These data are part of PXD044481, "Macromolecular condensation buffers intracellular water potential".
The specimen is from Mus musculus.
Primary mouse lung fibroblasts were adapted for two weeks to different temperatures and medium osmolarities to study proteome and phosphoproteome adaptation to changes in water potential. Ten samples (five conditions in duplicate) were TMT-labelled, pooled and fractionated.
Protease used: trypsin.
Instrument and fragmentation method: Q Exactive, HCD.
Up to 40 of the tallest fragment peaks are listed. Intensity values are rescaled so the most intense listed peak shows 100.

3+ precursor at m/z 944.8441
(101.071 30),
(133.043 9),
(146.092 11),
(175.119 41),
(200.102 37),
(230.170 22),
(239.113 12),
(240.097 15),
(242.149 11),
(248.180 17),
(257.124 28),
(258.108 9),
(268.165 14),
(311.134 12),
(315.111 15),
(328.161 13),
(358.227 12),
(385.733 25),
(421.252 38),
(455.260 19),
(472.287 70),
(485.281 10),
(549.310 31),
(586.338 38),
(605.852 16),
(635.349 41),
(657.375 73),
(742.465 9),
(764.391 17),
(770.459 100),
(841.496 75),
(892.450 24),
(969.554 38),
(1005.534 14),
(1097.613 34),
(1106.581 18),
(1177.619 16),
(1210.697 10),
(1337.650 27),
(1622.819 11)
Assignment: [TMT6plex]-QLDALAQQIATLC[Carbamidomethyl]ATLQEYPSIR (99%)
Elemental formula: C121[13C]4H207N32[15N]O39S
Calculated mass: 2831.5054 Da
Backbone bonds with an ion: 17 of 22
Source protein: Syntaxin-binding protein 2 (Stxbp2, Q64324)
Location: 168-190
Neutral mass: 2831.510 Da
Order not fixed by the main ion series: L2-D3, A10-L12, P20-I22
Peak assignments:
b5 770.459
b6 841.496
b4 657.375
y4 472.287
y5 635.349
y1 175.119
b3 586.338
b7 969.554
internal AQ 200.102
b8 1097.613
Imm-Q 101.071
internal QQ 257.124
y11 1337.650
y7 892.450
tag ion 230.170
y4-NH3 455.260
y9 1106.581
y6 764.391
y10 1177.619
internal QE-H2O 240.097
y8 1005.534
internal AQQ 328.161
b1 358.227
y14 1622.819
internal QI 242.149
b9 1210.697
Imm-C(cam) 133.043
internal QE 258.108
a5 742.465